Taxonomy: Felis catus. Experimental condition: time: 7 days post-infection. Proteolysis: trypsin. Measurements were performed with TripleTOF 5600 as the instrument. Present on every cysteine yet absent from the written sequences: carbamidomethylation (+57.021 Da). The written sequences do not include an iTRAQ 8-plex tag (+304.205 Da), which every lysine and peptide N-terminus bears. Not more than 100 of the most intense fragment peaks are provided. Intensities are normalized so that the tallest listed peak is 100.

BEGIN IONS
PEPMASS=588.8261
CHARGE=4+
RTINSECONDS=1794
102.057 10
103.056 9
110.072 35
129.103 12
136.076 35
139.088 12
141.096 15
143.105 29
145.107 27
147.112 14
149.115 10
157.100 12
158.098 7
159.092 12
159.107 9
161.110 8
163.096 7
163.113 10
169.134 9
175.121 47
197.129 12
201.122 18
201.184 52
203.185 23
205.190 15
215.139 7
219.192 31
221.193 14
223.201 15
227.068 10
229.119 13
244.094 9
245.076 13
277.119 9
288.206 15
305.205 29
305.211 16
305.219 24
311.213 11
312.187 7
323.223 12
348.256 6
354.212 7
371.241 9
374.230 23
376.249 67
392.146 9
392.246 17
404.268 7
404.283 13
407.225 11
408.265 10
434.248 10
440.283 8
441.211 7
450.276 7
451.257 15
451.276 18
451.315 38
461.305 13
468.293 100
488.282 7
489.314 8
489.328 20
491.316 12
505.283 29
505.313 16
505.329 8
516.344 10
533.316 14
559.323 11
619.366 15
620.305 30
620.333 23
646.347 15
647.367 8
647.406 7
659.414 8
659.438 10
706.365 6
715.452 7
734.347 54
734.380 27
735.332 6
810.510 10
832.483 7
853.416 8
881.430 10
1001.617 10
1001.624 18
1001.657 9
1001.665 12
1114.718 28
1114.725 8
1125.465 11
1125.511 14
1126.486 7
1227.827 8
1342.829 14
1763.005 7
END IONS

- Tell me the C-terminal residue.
  Arginine (R)

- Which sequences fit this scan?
  AEDNFEDIITKPPVR (prob. 0.99)

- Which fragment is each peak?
    102.057 imm E
  175.121 y1
  305.211 tag ion
  348.256 a1
  354.212 y3-NH3
  371.241 y3
  376.249 b1
  392.146 internal FED
  468.293 y4
  505.283 b2
  881.430 b5
  1001.657 y6
  1114.725 y7
  1125.511 b7
  1227.827 y8
  1342.829 y9

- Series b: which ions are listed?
  b1, b2, b5 and b7.

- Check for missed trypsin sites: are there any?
  Zero.